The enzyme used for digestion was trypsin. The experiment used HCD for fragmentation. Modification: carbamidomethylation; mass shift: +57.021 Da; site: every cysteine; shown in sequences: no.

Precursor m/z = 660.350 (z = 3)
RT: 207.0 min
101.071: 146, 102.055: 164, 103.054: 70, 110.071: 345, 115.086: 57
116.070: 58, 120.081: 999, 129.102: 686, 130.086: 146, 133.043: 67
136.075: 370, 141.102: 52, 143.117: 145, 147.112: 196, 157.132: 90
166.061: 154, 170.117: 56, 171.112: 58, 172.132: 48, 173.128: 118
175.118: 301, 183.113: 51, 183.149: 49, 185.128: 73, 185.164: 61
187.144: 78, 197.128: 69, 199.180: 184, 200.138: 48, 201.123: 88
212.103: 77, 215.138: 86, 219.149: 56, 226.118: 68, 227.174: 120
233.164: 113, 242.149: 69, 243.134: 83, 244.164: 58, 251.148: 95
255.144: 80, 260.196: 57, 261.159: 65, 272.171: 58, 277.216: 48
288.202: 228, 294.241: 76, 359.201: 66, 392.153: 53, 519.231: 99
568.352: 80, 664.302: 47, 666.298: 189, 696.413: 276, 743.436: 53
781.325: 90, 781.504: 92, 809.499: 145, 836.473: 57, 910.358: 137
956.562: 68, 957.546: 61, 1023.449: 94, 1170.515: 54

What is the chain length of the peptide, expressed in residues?
Residue count: 16.

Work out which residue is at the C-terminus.
Arginine, written R.

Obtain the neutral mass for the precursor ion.
1978.028 Da = 3 × (m/z − 1.00728).

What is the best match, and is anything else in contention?
LRNLAQIFLEDFCSPR
Reliability: high
Lower-ranked matches: none

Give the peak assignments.
175.118 y1
272.171 y2
359.201 y3
519.231 y4
666.298 y5
781.325 y6
910.358 y7
1023.449 y8
1170.515 y9
568.352 b5
696.413 b6
809.499 b7
956.562 b8
255.144 y2-NH3
781.504 a7
101.071 immonium Q
102.055 immonium E
120.081 immonium F
133.043 immonium C(cam)

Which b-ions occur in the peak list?
b5, b6, b7 and b8.

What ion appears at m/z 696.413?
Peak m/z 696.413 -> b6: the first 6 residues (LRNLAQ), charge 1+.